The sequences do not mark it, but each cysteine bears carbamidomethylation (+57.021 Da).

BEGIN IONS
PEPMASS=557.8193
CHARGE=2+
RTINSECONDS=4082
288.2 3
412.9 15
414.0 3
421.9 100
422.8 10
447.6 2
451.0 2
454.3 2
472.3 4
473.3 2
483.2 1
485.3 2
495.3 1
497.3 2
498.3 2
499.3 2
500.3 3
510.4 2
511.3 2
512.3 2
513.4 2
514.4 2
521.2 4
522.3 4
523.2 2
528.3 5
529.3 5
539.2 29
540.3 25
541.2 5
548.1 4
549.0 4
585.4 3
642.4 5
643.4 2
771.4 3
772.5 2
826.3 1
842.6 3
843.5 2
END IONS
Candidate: RN[+0.9840]AEAVKGLR, probability 0.95
Mods: deamidation on N2; Formula: C46H83N17O15; Error: -1.3 ppm; Share of listed intensity explained: 42%; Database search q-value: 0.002; Measured neutral mass: 1113.624 Da
Marked peaks: y2 (288.2), y8^2 (421.9), b4 (472.3), prec-18^2 (549.0), b6 (642.4)

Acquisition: Organism of origin: Homo sapiens. Sample details: material: carotid atherosclerotic plaque tissue; clinical group: carotid atherosclerosis; method: SDS-PAGE in-gel tryptic digest, label-free LC-MS/MS; fraction: gel band 22. Digestion: trypsin. The technique used to fragment the peptides was CID. Low-resolution MS/MS; allow 0.5 m/z on fragment masses.